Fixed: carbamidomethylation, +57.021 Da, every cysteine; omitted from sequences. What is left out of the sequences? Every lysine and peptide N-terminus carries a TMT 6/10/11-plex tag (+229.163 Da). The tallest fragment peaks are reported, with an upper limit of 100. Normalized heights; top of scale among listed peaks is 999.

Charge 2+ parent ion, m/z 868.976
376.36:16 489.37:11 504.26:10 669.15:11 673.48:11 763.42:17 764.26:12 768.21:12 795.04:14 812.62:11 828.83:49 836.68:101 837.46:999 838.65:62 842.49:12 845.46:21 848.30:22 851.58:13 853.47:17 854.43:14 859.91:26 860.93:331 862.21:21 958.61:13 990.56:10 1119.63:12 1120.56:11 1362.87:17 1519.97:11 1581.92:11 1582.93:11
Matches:
1. AM(+15.99)GIEQVMQQK | 0.95
Modifications: oxidation on M2
Chemical formula: C68[13C]8H131N17[15N]2O22S2
Neutral mass: 1735.937 Da
Order not fixed by the main ion series: A1-Q6, M8-K11
Peak annotations: 763.42 y(4), 845.46 y(5)-NH3, 859.91 parent-H2O++, 860.93 parent-NH3++, 862.21 y(5)

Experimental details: Origin (species): Paratrimastix pyriformis. Proteolysis: trypsin. MS instrument: Orbitrap Fusion | fragmentation: CID. MS2 resolution: low (0.5 m/z tolerance).